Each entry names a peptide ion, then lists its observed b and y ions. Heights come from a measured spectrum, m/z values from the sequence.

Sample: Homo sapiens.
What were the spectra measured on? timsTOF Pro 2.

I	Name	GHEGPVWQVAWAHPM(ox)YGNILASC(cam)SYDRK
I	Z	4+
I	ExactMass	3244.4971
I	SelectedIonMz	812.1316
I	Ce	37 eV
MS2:
(303.214 : 20) [y2+]
(324.130 : 64) [b3+]
(381.152 : 47) [b4+]
(382.180 : 30) [b7++]
(418.241 : 25) [y3+]
(478.204 : 74) [b5+]
(495.743 : 90) [b9++]
(577.273 : 22) [b6+]
(581.304 : 10) [y4+]
(624.301 : 68) [b11++]
(659.820 : 49) [b12++]
(668.336 : 22) [y5+]
(763.352 : 71) [b7+]
(773.870 : 38) [y13++]
(828.367 : 55) [y6+]
(891.411 : 37) [b8+]
(895.914 : 35) [y15++]
(915.399 : 50) [y7+]
(960.436 : 51) [b17++]
(964.443 : 39) [y16++]
(986.436 : 100) [y8+]
(999.962 : 22) [y17++]
(1017.457 : 86) [b18++]
(1061.516 : 28) [b10+]
(1073.999 : 47) [b19++]
(1093.001 : 13) [y18++]
(1099.520 : 10) [y9+]
(1128.520 : 10) [y19++]
(1130.542 : 22) [b20++]
(1178.054 : 23) [y20++]
(1242.083 : 30) [y21++]
(1326.647 : 10) [y11+]
(1383.669 : 13) [y12+]
(1455.692 : 30) [b13+]
END

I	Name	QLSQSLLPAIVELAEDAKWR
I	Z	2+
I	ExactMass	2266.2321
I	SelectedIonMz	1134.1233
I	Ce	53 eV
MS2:
(329.182 : 15) [b3+]
(457.241 : 48) [b4+]
(560.330 : 40) [y4+]
(657.357 : 75) [b6+]
(770.441 : 15) [b7+]
(804.400 : 15) [y6+]
(938.531 : 37) [b9+]
(1117.564 : 100) [y9+]
(1150.683 : 18) [b11+]
(1216.632 : 15) [y10+]
(1329.716 : 15) [y11+]
(1400.753 : 15) [y12+]
(1497.806 : 31) [y13+]
(1610.890 : 19) [y14+]
END

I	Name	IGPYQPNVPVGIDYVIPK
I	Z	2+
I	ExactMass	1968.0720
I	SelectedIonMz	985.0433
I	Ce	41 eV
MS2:
(244.166 : 47) [y2+]
(268.166 : 8) [b3+]
(357.250 : 34) [y3+]
(431.229 : 42) [b4+]
(559.287 : 67) [b5+]
(619.381 : 10) [y5+]
(656.340 : 68) [b6+]
(734.408 : 24) [y6+]
(770.383 : 8) [b7+]
(869.452 : 45) [b8+]
(904.514 : 13) [y8+]
(1065.573 : 41) [b10+]
(1100.635 : 37) [y10+]
(1199.703 : 40) [y11+]
(1235.678 : 37) [b12+]
(1350.705 : 10) [b13+]
(1410.799 : 100) [y13+]
(1538.858 : 12) [y14+]
END